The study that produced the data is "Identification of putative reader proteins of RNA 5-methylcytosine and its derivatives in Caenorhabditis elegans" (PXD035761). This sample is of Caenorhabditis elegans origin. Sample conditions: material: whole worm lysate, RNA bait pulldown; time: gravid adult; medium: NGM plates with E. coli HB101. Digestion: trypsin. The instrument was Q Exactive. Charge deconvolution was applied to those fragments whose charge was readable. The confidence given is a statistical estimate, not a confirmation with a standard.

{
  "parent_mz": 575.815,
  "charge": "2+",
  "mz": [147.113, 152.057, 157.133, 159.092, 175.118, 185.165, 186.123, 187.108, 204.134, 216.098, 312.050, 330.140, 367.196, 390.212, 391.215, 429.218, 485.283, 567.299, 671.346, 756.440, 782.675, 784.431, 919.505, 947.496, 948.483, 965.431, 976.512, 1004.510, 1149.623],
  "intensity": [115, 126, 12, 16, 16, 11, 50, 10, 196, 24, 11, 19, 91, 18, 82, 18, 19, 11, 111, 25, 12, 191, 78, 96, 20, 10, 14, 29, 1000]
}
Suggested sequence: RQSLGELYGK - very strong
Calculated mass: 1149.6142 Da
Intensity explained: 40%
Bond coverage: 6 of 9
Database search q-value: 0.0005
Protein match: Rho-GAP domain-containing protein (srgp-1, Q19370)
Residues: 145-154
Protein's organism: Caenorhabditis elegans
Residues the ladder does not order: R1-S3, G5-E6
Interpreted peaks: 147.113 = y1, 186.123 = y2-H2O, 187.108 = y2-NH3, 204.134 = y2, 367.196 = y3, 390.212 = y7++, 485.283 = b4, 567.299 = parent-NH3++, 671.346 = b6, 756.440 = a7, 784.431 = b7, 947.496 = b8, 976.512 = y9-H2O, 1004.510 = b9